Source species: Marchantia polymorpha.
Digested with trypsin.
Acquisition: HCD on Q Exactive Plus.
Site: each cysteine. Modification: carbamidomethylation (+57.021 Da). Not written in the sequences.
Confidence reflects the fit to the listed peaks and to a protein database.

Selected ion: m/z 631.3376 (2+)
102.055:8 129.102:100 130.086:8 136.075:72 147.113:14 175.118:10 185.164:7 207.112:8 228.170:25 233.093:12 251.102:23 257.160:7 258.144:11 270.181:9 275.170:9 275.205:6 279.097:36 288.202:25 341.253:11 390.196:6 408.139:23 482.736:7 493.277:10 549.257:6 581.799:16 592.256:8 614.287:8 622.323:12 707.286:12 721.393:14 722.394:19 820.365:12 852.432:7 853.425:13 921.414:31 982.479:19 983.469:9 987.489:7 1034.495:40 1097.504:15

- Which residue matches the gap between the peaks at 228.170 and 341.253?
  The step is 113.083; leucine or isoleucine (L/I) has residue mass 113.084 and matches it.

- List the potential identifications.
  1. VKITLDSDDQK	99%

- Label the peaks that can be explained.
  129.10 (y1-H2O), 130.09 (y1-NH3), 147.11 (y1), 228.17 (b2), 257.16 (y2-H2O), 258.14 (y2-NH3), 275.17 (y2), 341.25 (b3), 390.20 (y3), 581.80 (y10²⁺), 592.26 (y5), 622.32 (parent-H2O²⁺), 707.29 (y6), 820.37 (y7), 921.41 (y8), 987.49 (b9), 1034.50 (y9)
Another precursor seems to contribute: YDEMVESMKK (2+, m/z 630.29): 275.21 (y2), 279.10 (b2), 408.14 (b3), 493.28 (y4), 721.39 (y6), 852.43 (y7)